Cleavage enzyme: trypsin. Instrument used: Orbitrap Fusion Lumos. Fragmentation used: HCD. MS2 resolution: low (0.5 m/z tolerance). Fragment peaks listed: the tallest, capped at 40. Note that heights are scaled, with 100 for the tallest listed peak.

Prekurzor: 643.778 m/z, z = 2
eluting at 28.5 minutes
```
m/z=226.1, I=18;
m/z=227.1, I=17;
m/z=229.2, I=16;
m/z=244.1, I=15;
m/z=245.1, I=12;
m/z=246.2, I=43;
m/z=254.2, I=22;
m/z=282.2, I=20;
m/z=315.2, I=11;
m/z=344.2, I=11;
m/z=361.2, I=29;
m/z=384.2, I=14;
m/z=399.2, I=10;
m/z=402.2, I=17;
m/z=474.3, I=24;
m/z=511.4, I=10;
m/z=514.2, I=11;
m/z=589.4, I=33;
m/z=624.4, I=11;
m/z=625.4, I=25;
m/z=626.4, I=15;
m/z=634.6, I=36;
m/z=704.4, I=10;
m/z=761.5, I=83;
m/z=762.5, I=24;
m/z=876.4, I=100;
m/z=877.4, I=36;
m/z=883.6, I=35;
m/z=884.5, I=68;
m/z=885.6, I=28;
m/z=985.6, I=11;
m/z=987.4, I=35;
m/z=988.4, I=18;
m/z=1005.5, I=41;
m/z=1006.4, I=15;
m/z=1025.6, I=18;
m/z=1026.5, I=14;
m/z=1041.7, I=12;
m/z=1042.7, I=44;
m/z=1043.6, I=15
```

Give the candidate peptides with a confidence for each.
1. (-17.03)-QAVEDGDDLDAR | high

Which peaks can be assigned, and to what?
246.2 -> y2; 361.2 -> y3; 474.3 -> y4; 589.4 -> y5; 704.4 -> y6; 761.5 -> y7; 876.4 -> y8; 1005.5 -> y9; 282.2 -> b3; 229.2 -> y2-NH3; 344.2 -> y3-NH3; 254.2 -> a3; 634.6 -> precursor-H2O^2; 762.5 -> y7 M+1; 877.4 -> y8 M+1; 1006.4 -> y9 M+1